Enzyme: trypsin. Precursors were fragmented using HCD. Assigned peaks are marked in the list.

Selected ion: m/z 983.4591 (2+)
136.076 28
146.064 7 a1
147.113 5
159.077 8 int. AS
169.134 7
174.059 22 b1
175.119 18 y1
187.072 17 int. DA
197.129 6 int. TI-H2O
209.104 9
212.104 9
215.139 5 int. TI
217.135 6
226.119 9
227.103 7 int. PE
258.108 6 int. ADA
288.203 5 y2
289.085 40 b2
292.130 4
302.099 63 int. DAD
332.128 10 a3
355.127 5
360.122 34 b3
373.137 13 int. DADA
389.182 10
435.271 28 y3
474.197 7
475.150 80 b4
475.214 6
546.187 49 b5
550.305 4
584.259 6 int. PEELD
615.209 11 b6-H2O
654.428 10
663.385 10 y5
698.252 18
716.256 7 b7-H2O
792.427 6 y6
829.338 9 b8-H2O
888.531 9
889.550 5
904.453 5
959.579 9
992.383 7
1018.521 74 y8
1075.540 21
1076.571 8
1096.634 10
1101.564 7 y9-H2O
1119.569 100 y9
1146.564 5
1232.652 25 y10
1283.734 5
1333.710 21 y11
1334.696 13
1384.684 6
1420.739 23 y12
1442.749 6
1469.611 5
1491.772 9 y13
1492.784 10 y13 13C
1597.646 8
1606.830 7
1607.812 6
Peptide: [+42.0106]-MDADASTITPEELDFIR (99%)
Mods: acetylation on the N-terminus; Matched intensity: 73%; Bonds covered: 14 of 16; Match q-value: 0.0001; Neutral mass: 1964.904 Da